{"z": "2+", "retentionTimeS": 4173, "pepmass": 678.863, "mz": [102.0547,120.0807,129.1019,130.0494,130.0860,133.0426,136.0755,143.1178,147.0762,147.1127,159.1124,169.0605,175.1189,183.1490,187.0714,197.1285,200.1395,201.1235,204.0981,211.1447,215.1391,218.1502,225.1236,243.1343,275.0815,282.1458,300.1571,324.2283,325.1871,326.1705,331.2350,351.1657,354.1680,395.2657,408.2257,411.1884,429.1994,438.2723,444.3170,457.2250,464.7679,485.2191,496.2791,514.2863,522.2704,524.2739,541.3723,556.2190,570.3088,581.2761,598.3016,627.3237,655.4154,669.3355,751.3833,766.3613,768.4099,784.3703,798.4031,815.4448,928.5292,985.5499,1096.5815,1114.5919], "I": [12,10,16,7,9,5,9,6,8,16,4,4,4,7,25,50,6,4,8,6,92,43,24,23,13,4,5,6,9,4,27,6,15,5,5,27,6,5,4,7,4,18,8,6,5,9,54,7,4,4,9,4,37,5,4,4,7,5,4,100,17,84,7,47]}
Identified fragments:
a1 102.05
y1-18 129.10
y1-17 130.09
imm(C(cam)) 133.04
y1 147.11
int. EG-18 169.06
int. PI-28 183.15
int. EG 187.07
y2-18 200.14
y2-17 201.12
int. PI 211.14
a2 215.14
y2 218.15
b2-18 225.12
b2 243.13
int. C(cam)N 275.08
int. LEG-18 282.15
int. LEG 300.16
int. PII 324.23
int. NPI 325.19
y3 331.24
b3-18 354.17
int. PIIA 395.27
y7^2+ 408.23
b4-18 411.19
b4 429.20
int. NPII 438.27
y4 444.32
y8^2+ 464.77
int. LC(cam)NP 485.22
b5-18 524.27
y5 541.37
y6 655.42
y7 815.44
y8 928.53
y9 985.55
y10-18 1096.58
y10 1114.59
Best match: ELEGLC(cam)NPIIAK [near certain]
Modifications: carbamidomethylation on C6; Molecular formula: C59H101N15O19S; Theoretical neutral mass: 1355.7119 Da; Bonds covered: 10 of 11; Residues the ladder does not order: E1-L2

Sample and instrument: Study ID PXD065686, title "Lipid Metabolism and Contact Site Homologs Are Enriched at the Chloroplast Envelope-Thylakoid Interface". The sample derives from Lathyrus oleraceus. Sample conditions: material: chloroplast membrane fraction; extract: sucrose gradient membrane fraction, in-gel tryptic digest. Protein digestion was performed with trypsin. Instrument used: Orbitrap Eclipse.